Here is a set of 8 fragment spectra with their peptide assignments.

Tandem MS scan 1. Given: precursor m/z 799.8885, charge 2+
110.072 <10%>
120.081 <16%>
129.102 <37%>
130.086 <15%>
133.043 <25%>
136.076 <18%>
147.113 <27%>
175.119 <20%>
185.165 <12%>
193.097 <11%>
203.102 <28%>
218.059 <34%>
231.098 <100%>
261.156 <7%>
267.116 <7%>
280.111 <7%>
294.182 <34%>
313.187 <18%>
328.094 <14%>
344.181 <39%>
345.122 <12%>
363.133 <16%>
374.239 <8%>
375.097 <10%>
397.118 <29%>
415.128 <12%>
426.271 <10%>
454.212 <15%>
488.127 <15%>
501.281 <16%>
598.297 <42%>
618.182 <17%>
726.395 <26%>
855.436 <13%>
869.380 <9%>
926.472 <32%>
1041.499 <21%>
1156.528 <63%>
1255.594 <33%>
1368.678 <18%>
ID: TELVDDAEKPYYR
Certainty: 0.99
Error: +0.0 ppm
Measured neutral mass: 1597.762 Da
Identified fragments:
b2 231.10
y9 1156.53
y4 598.30
b3 344.18
y10 1255.59
y7 926.47
a2 203.10
y5 726.40
y8 1041.50
y1 175.12
y11 1368.68
Imm-Y 136.08
y6 855.44

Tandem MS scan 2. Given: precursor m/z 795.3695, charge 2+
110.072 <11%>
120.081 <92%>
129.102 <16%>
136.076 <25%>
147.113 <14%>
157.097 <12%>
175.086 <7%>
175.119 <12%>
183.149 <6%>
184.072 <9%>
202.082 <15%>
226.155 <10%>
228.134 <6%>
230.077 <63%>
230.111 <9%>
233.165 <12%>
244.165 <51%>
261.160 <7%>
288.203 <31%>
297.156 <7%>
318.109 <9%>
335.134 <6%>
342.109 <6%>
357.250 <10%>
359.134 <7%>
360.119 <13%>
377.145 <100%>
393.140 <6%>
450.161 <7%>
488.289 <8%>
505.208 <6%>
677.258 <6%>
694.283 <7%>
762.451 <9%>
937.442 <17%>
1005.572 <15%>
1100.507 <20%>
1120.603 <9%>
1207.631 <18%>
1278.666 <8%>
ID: NDFLYGNYDMLPK
Certainty: 0.99
Error: +0.8 ppm
Measured neutral mass: 1588.724 Da
Identified fragments:
b3 377.15
Imm-F 120.08
b2 230.08
y2 244.17
Imm-Y 136.08
y9 1100.51
y8 937.44
y1-H2O 129.10
a2 202.08
y1 147.11
b3-NH3 360.12
int. FL-CO 233.17
y3 357.25
y2-H2O 226.16
y4 488.29
b3-H2O 359.13
int. FL 261.16
int. GNYD 450.16
int. YGN 335.13
int. NYD 393.14

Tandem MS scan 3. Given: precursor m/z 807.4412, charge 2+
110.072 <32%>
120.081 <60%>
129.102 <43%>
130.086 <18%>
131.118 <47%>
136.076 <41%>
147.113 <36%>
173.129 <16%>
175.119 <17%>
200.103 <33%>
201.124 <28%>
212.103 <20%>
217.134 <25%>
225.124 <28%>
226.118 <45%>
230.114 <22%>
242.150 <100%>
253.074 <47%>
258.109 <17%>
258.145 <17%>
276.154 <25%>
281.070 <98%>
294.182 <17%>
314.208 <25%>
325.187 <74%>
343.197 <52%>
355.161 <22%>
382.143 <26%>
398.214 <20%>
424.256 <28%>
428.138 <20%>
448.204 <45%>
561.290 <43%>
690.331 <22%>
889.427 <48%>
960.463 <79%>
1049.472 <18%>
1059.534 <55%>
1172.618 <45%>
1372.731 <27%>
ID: LQTVLVAAQEIGDEK
Certainty: 0.99
Error: +0.4 ppm
Measured neutral mass: 1612.868 Da
Identified fragments:
b2 242.15
y9 960.46
b3-H2O 325.19
y10 1059.53
b3 343.20
y8 889.43
y4 448.20
y11 1172.62
y5 561.29
y1-H2O 129.10
y1 147.11
int. AQ 200.10
b4-H2O 424.26
b2-NH3 225.12
int. TV 201.12
y13 1372.73
int. TVL 314.21
y2 276.15
y6 690.33
int. QT 230.11
int. QT-H2O 212.10
y1-NH3 130.09
y2-H2O 258.15
int. QE 258.11
int. TV-CO 173.13

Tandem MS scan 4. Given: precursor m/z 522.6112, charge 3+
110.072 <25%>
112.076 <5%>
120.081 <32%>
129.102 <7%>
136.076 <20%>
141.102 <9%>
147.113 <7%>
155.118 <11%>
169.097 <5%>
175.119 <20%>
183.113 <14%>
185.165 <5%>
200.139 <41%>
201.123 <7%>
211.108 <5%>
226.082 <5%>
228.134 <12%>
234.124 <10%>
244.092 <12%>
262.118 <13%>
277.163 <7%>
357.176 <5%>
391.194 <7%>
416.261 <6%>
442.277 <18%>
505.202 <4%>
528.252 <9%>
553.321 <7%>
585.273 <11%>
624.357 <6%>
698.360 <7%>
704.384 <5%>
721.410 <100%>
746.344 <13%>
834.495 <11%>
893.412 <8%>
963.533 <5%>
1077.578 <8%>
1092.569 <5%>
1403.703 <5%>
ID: NLNFNEIPAHLQR
Certainty: 0.99
Error: +0.5 ppm
Measured neutral mass: 1564.812 Da
Identified fragments:
y6 721.41
a2 200.14
Imm-F 120.08
Imm-H 110.07
y1 175.12
int. NF 262.12
int. NE 244.09
b2 228.13
y7 834.50
b5-H2O 585.27
int. NF-CO 234.12
int. PA-CO 141.10
y9 1077.58
y4 553.32
y4²⁺ 277.16
y3 416.26
y5 624.36
y8 963.53
b2-NH3 211.11
y6-NH3 704.38
int. NEI 357.18
int. NE-H2O 226.08
int. PA 169.10
int. NFNE 505.20

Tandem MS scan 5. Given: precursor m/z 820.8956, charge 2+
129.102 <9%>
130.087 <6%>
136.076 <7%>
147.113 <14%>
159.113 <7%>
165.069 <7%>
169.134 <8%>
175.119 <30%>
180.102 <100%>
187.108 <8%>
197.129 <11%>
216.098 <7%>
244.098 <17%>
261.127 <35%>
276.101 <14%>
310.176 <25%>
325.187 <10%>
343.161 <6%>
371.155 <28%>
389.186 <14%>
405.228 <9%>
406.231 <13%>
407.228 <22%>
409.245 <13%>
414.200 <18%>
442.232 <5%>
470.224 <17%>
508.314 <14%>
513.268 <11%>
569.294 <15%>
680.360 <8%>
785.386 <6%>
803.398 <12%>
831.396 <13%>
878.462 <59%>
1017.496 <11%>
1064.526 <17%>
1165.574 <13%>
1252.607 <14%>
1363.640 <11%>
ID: LM(ox)QSTGEPTGDVVYK
Certainty: 0.99
Error: +0.2 ppm
Measured neutral mass: 1639.777 Da
Identified fragments:
y8 878.46
b2 261.13
int. PTGD 371.16
y2 310.18
int. PTGDV 470.22
y10 1064.53
int. PTGDVV 569.29
y12 1252.61
b3 389.19
y1 147.11
y4 508.31
y11 1165.57
y3 409.25
b5-CH4SO 513.27
y13-NH3 1363.64
b2-CH4SO 197.13
b3-CH4SO 325.19
y1-H2O 129.10
y6 680.36
Imm-Y 136.08
y1-NH3 130.09

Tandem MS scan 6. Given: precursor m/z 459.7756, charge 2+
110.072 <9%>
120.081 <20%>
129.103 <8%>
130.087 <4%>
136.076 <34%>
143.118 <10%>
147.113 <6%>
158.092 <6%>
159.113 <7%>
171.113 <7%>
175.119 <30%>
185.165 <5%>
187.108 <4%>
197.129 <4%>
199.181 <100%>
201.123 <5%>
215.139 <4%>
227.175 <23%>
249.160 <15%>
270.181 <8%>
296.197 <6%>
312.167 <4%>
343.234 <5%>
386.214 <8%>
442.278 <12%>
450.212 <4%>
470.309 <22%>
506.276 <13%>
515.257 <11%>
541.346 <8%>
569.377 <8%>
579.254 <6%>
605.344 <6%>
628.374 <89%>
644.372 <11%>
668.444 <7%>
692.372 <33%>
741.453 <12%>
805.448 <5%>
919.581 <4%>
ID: LLSVLM(ox)AR
Certainty: 0.99
Error: -0.2 ppm
Measured neutral mass: 917.537 Da
Identified fragments:
a2 199.18
y6-CH4SO 628.37
y6 692.37
y1 175.12
b2 227.18
y4 506.28
y4-CH4SO 442.28
y5-CH4SO 541.35
y1-NH3 158.09
y5 605.34
b3-H2O 296.20

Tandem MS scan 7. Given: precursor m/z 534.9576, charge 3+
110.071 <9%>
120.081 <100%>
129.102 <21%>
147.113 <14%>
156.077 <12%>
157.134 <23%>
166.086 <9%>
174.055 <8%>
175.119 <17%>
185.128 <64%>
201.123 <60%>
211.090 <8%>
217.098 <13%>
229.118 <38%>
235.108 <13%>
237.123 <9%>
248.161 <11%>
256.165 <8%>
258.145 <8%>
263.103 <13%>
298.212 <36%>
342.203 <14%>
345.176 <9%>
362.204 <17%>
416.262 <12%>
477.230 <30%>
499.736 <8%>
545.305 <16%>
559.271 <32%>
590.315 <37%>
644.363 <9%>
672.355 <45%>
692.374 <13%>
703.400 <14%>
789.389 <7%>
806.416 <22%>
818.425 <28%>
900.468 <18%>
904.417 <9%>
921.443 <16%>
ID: KESVDLLDLLDNTK
Certainty: 0.99
Error: -0.2 ppm
Measured neutral mass: 1601.851 Da
Identified fragments:
b6 672.36
y5 590.32
b5 559.27
y4 477.23
y7 818.43
y1-H2O 129.10
b8 900.47
y3 362.20
y6 703.40
int. DLL 342.20
y1 147.11
y2 248.16
a6 644.36
b3 345.18
b2 258.15

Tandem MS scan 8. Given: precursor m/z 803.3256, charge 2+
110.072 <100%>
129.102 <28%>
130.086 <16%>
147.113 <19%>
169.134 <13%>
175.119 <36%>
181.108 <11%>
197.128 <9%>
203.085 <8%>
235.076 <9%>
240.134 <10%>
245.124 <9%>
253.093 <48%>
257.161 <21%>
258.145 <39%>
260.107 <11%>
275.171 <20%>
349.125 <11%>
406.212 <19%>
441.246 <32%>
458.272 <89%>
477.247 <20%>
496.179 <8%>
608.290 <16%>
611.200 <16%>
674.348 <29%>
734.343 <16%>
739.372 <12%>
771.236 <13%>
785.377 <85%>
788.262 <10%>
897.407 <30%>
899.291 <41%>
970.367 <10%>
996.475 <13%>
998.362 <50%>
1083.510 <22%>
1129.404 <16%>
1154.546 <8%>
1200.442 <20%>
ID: HDNEDC(cam)QVMAMQK
Certainty: 0.99
Error: -0.9 ppm
Measured neutral mass: 1604.637 Da
Identified fragments:
Imm-H 110.07
b8 998.36
b2 253.09
b7 899.29
y2-NH3 258.15
y1-H2O 129.10
y2-H2O 257.16
b10 1200.44
y4 477.25
y2 275.17
y3 406.21
y1 147.11
b9 1129.40
y5 608.29
b5 611.20
y1-NH3 130.09
b6 771.24
b3-H2O 349.13
int. MQ 260.11
a8 970.37
int. MA 203.09
b4 496.18

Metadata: Organisms in this study: Spodoptera frugiperda and Trichoplusia ni. The protease used was trypsin. Where isotope peaks gave a fragment's charge, it was converted to its singly charged m/z.